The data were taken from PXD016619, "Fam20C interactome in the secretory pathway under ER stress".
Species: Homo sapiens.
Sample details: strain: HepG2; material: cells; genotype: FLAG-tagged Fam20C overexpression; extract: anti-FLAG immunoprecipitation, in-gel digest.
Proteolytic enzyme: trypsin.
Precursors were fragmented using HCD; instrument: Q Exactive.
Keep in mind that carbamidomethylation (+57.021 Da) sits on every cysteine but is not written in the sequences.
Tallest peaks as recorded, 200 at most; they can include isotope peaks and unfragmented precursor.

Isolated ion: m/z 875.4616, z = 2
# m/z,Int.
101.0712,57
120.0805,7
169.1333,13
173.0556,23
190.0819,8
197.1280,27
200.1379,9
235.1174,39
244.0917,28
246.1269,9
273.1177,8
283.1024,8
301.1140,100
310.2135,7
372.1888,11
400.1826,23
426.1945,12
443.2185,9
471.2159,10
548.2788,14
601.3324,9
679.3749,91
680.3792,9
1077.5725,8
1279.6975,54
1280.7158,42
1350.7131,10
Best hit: GDQVAPVLYQPHLEAL (probable)
PTMs: none | Calculated mass: 1748.9097 Da | Error: -0.6 ppm | Cleavages seen: 5 of 15 | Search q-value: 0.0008 | Source protein: Extracellular serine/threonine protein kinase FAM20C (FAM20C, Q8IXL6) | Position in protein: 531-546 | Organism: Homo sapiens | Observed mass: 1748.909 Da | Order not fixed by the main ion series: G1-D2, P6-Q10, P11-L16
Annotated peaks:
Q immonium: 101.0712
int(PV-CO): 169.1333
b2: 173.0556
int(PV): 197.1280
int(PH): 235.1174
int(DQ): 244.0917
a3: 273.1177
b3-H2O: 283.1024
b3: 301.1140
int(PVL): 310.2135
a4: 372.1888
b4: 400.1826
b5: 471.2159
int(PHLEA): 548.2788
int(PVLYQ): 601.3324
y6: 679.3749
y6 M+1: 680.3792
y11: 1279.6975